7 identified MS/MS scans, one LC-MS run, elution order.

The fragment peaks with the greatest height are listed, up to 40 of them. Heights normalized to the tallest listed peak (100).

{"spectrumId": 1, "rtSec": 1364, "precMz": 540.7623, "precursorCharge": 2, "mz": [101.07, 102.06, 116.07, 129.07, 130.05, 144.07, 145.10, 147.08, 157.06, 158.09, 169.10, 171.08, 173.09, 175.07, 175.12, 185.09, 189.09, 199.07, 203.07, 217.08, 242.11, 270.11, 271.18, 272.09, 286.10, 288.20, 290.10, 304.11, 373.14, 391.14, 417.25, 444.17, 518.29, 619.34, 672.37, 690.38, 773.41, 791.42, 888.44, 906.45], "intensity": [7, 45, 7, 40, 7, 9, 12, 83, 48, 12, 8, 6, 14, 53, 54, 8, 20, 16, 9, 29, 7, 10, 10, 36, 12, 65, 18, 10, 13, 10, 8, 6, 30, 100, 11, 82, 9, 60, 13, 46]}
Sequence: SSDTATTELR, probability 0.99
Mods: none
Elemental formula: C42H73N13O20
Order taken from the database: none
Interpreted peaks: 102.06 -> E immonium, 145.10 -> TA-CO internal, 147.08 -> a2, 157.06 -> b2-H2O, 158.09 -> y1-NH3, 173.09 -> TA internal, 175.07 -> b2, 175.12 -> y1, 189.09 -> DT-CO internal, 199.07 -> DT-H2O internal, 203.07 -> SD internal, 217.08 -> DT internal, 271.18 -> y2-NH3, 272.09 -> b3-H2O, 286.10 -> SDT-H2O internal, 288.20 -> y2, 290.10 -> b3, 304.11 -> SDT internal, 373.14 -> b4-H2O, 391.14 -> b4, 417.25 -> y3, 444.17 -> b5-H2O, 518.29 -> y4, 619.34 -> y5, 672.37 -> y6-H2O, 690.38 -> y6, 773.41 -> y7-H2O, 791.42 -> y7, 888.44 -> y8-H2O, 906.45 -> y8

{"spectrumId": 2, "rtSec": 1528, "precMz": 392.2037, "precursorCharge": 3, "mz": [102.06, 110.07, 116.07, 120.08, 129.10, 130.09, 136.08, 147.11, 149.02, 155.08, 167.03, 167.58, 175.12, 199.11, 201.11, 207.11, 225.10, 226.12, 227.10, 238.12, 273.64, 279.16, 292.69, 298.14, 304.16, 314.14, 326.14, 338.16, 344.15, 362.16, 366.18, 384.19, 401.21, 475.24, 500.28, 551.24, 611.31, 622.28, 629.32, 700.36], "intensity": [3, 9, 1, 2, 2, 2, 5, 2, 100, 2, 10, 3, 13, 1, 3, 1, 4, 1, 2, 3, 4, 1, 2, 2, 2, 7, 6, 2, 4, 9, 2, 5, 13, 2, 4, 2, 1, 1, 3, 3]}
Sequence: HSHLAEVPER, probability 0.99
Mods: none
Elemental formula: C50H79N17O16
Order taken from the database: H1-S2
Interpreted peaks: 102.06 -> E immonium, 110.07 -> H immonium, 175.12 -> y1, 201.11 -> y3²⁺, 225.10 -> b2, 238.12 -> b4²⁺, 273.64 -> b5²⁺, 304.16 -> y2, 338.16 -> b6²⁺, 344.15 -> b3-H2O, 362.16 -> b3, 384.19 -> y3-NH3, 401.21 -> y3, 475.24 -> b4, 500.28 -> y4, 611.31 -> y5-H2O, 629.32 -> y5, 700.36 -> y6

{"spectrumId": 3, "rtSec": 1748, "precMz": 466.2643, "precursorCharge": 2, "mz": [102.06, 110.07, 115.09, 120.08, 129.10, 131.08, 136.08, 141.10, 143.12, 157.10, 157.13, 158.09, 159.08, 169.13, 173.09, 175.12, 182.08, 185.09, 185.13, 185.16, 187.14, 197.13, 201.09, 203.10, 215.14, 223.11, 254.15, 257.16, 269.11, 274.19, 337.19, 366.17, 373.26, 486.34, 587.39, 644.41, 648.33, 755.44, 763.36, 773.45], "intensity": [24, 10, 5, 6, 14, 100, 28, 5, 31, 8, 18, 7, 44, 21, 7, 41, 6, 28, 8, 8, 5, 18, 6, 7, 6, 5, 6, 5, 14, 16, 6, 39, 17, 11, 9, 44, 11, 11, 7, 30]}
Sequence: SAEGTLVVR, probability 0.99
Mods: none
Elemental formula: C39H70N12O14
Order taken from the database: S1-A2
Interpreted peaks: 102.06 -> E immonium, 131.08 -> a2, 158.09 -> y1-NH3, 159.08 -> b2, 173.09 -> AE-CO internal, 175.12 -> y1, 187.14 -> TL-CO internal, 197.13 -> TL-H2O internal, 201.09 -> AE internal, 215.14 -> TL internal, 257.16 -> y2-NH3, 274.19 -> y2, 373.26 -> y3, 486.34 -> y4, 587.39 -> y5, 644.41 -> y6, 755.44 -> y7-H2O, 773.45 -> y7

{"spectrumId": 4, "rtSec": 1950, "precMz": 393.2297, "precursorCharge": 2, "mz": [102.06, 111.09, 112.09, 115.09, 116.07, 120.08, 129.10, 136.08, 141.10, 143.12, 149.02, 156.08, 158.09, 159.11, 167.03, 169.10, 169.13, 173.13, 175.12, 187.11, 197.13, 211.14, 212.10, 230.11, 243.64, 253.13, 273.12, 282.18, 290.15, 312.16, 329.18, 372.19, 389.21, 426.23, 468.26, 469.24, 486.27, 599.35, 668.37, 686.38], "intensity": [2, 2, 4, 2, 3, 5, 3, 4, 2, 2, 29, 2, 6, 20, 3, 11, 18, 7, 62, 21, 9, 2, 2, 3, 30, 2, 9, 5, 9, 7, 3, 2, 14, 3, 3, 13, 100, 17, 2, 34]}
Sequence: VSLPVDR, probability 0.99
Mods: none
Elemental formula: C34H60N10O11
Order taken from the database: none
Interpreted peaks: 112.09 -> R-NH3 immonium, 158.09 -> y1-NH3, 159.11 -> a2, 169.10 -> b2-H2O, 169.13 -> PV-CO internal, 175.12 -> y1, 187.11 -> b2, 197.13 -> PV internal, 211.14 -> LP internal, 243.64 -> y4²⁺, 273.12 -> y2-NH3, 282.18 -> b3-H2O, 290.15 -> y2, 312.16 -> PVD internal, 372.19 -> y3-NH3, 389.21 -> y3, 468.26 -> y4-H2O, 469.24 -> y4-NH3, 486.27 -> y4, 599.35 -> y5, 668.37 -> y6-H2O, 686.38 -> y6

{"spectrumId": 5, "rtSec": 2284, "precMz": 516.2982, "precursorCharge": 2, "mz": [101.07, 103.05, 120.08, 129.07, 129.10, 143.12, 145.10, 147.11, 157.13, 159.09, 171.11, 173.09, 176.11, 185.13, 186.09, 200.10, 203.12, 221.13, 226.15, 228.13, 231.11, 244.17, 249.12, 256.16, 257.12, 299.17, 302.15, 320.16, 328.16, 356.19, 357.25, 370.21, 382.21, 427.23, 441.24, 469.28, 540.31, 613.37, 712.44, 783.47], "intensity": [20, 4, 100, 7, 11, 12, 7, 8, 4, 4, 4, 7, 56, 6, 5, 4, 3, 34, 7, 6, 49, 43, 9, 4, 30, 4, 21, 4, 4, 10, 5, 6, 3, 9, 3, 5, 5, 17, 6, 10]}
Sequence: FTAVGAQIPK, probability 0.99
Mods: none
Elemental formula: C48H78N12O13
Order taken from the database: F1-T2, G5-Q7
Interpreted peaks: 101.07 -> Q immonium, 120.08 -> F immonium, 129.07 -> GA internal, 129.10 -> y1-H2O, 143.12 -> AV-CO internal, 145.10 -> TA-CO internal, 147.11 -> y1, 171.11 -> AV internal, 173.09 -> TA internal, 200.10 -> AQ internal, 221.13 -> a2, 226.15 -> y2-H2O, 228.13 -> AVG internal, 231.11 -> b2-H2O, 244.17 -> y2, 249.12 -> b2, 257.12 -> GAQ internal, 299.17 -> AVGA internal, 302.15 -> b3-H2O, 320.16 -> b3, 356.19 -> VGAQ internal, 357.25 -> y3, 370.21 -> GAQI internal, 613.37 -> y6, 712.44 -> y7, 783.47 -> y8

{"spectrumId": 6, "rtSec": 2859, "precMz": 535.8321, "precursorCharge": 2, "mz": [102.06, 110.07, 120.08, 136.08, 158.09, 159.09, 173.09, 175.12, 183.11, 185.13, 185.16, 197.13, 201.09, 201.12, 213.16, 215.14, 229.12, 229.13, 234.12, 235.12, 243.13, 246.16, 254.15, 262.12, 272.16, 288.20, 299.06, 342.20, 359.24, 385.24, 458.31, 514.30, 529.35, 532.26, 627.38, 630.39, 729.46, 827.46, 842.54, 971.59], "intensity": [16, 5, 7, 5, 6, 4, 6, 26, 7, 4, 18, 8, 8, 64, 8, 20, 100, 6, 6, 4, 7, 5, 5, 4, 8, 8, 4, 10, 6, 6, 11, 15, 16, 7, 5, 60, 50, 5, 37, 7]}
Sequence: VEIVTAVIAR, probability 0.99
Mods: none
Elemental formula: C48H87N13O14
Order taken from the database: none
Interpreted peaks: 102.06 -> E immonium, 158.09 -> y1-NH3, 173.09 -> TA internal, 175.12 -> y1, 185.13 -> IA internal, 185.16 -> IV-CO internal, 201.12 -> a2, 213.16 -> IV internal, 215.14 -> EI-CO internal, 229.12 -> b2, 229.13 -> y2-NH3, 243.13 -> EI internal, 246.16 -> y2, 254.15 -> VTA-H2O internal, 272.16 -> VTA internal, 342.20 -> b3, 359.24 -> y3, 385.24 -> IVTA internal, 458.31 -> y4, 529.35 -> y5, 630.39 -> y6, 729.46 -> y7, 842.54 -> y8, 971.59 -> y9

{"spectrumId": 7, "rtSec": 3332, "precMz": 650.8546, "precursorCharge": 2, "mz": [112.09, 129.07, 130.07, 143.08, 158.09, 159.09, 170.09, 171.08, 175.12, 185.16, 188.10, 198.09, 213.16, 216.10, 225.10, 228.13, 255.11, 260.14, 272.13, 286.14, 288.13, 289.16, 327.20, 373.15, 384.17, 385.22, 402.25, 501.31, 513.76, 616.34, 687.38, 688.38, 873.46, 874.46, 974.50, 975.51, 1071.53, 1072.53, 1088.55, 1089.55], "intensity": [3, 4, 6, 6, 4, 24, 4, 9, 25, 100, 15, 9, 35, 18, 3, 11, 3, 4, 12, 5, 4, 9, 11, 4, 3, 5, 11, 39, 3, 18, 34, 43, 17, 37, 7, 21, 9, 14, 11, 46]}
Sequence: VINTWADVLNR, probability 0.99
Mods: none
Elemental formula: C58H93N17O17
Order taken from the database: V1-I2
Interpreted peaks: 112.09 -> R-NH3 immonium, 158.09 -> y1-NH3, 159.09 -> W immonium, 175.12 -> y1, 185.16 -> a2, 188.10 -> NT-CO internal, 198.09 -> NT-H2O internal, 213.16 -> b2, 216.10 -> NT internal, 228.13 -> IN internal, 260.14 -> TW-CO internal, 272.13 -> y2-NH3, 286.14 -> ADV internal, 288.13 -> TW internal, 289.16 -> y2, 327.20 -> b3, 373.15 -> WAD internal, 385.22 -> y3-NH3, 402.25 -> y3, 501.31 -> y4, 616.34 -> y5, 687.38 -> y6, 873.46 -> y7, 974.50 -> y8, 1088.55 -> y9

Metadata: Sample from Synechococcus elongatus PCC 7942 = FACHB-805. Sample conditions: strain: PCC 7942; material: isolated thylakoid membranes; genotype: wild type; medium: BG11; treatment: growth light (40 µmol photons m-2 s-1); time: 14 days. Digestion was done with trypsin. MS used: Q Exactive.